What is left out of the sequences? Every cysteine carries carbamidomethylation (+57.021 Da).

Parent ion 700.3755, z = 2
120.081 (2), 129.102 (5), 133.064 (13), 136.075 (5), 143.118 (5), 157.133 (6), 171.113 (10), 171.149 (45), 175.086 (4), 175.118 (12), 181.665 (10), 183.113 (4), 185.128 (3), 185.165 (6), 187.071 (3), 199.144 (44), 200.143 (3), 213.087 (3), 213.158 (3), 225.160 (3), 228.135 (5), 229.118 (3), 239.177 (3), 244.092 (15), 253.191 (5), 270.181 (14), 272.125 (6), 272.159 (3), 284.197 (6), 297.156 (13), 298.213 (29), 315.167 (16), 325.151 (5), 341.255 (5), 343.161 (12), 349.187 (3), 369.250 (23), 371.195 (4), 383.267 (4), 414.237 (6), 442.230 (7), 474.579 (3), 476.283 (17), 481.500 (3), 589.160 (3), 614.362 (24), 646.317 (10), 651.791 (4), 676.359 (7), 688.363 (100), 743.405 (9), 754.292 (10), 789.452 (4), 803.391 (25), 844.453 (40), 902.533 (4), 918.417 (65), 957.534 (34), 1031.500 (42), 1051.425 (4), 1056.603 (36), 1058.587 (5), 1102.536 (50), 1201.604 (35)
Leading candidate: VVVAIDDPDTSLR (confident, 99%)
Modifications: none | Elemental formula: C60H102N16O22 | Monoisotopic mass: 1398.7355 Da | Intensity explained: 60% | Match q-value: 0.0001 | Observed mass: 1398.736 Da
Assigned peaks: 688.363 is y6, 918.417 is y8, 1102.536 is y10, 171.149 is a2, 199.144 is b2, 1031.500 is y9, 1201.604 is y11, 298.213 is b3, 803.391 is y7, 369.250 is b4, 476.283 is y4, 270.181 is internal-VVA, 175.118 is y1, 171.113 is internal-VA, 284.197 is internal-VAI, 157.133 is internal-AI-28, 143.118 is internal-VA-28, 341.255 is a4, 383.267 is internal-VVAI, 185.128 is internal-AI, 229.118 is internal-ID, 213.087 is internal-DP
Probable second peptide in the scan: ADGVVITEPLAGTR, charge 2, m/z 699.88; its peaks: 187.071 is b2, 244.092 is b3, 343.161 is b4, 442.230 is b5, 614.362 is y6, 743.405 is y7, 844.453 is y8, 957.534 is y9, 1056.603 is y10

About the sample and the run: The sample under study is from Mycobacterium tuberculosis H37Rv. Digestion of the proteins employed trypsin. Measurements were performed with Orbitrap Eclipse as the instrument.